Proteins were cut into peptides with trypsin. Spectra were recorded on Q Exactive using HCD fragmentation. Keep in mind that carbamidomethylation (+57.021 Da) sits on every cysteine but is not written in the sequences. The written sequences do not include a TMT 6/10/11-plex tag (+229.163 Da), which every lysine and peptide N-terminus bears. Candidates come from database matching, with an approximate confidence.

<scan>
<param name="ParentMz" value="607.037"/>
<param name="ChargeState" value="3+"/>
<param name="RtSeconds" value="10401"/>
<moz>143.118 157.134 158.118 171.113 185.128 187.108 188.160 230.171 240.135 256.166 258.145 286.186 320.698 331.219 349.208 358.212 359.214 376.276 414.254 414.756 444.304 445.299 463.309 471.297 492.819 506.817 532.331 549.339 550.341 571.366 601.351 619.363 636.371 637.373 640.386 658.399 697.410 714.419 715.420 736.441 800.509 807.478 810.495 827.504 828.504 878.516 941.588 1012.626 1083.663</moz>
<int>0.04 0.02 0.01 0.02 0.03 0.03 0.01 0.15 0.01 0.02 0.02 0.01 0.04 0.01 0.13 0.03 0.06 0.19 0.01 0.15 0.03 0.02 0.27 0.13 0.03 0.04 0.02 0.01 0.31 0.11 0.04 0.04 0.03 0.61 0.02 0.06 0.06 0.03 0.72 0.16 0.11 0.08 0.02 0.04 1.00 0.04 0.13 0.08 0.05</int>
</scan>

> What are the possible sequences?
EIVSGLLAAVSSSK
Confidence in the match: 0.99

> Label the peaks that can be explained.
143.12 int. GL-CO, 157.13 int. LA-CO, 171.11 int. GL, 185.13 int. LA, 187.11 int. VS, 230.17 whole tag, 240.14 int. SGL-H2O, 256.17 int. LAA, 258.15 int. SGL, 331.22 a1, 359.21 b1, 376.28 y1, 444.30 a2, 445.30 y2-H2O, 463.31 y2, 532.33 y3-H2O, 550.34 y3, 571.37 b3, 619.36 y4-H2O, 637.37 y4, 640.39 b4-H2O, 658.40 b4, 697.41 b5-H2O, 715.42 b5, 736.44 y5, 800.51 a6, 807.48 y6, 810.50 b6-H2O, 828.50 b6, 878.52 y7, 941.59 b7, 1012.63 b8, 1083.66 b9

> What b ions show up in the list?
b1, b3, b4, b5, b6, b7, b8 and b9.

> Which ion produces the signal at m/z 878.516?
m/z 878.516 is identified as y7, representing the last 7 residues (AAVSSSK), charge 1+.

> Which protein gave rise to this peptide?
Protein ITPRID2 (ITPRID2, P28290), residues 1237 to 1250.